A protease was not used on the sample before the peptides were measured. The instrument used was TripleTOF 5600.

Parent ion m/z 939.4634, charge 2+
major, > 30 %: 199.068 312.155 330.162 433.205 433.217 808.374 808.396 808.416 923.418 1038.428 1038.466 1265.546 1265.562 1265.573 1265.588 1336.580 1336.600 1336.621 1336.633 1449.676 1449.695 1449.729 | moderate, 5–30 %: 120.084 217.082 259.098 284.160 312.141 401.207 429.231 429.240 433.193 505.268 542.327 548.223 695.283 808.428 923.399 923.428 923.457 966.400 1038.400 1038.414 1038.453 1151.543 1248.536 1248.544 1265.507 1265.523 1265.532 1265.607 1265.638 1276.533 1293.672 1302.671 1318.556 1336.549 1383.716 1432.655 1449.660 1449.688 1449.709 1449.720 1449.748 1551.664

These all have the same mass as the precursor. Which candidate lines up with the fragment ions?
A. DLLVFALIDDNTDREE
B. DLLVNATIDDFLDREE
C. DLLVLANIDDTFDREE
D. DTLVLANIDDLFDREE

D

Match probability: 99%
What each peak is: 199.068 -> b_2-H2O, 217.082 -> b_2, 312.155 -> b_3-H2O, 330.162 -> b_3, 429.231 -> b_4, 433.205 -> y_3, 542.327 -> b_5, 548.223 -> y_4, 808.374 -> y_6, 923.418 -> y_7, 1038.428 -> y_8, 1151.543 -> y_9, 1248.536 -> y_10-NH3, 1265.562 -> y_10, 1336.600 -> y_11, 1432.655 -> y_12-NH3, 1449.688 -> y_12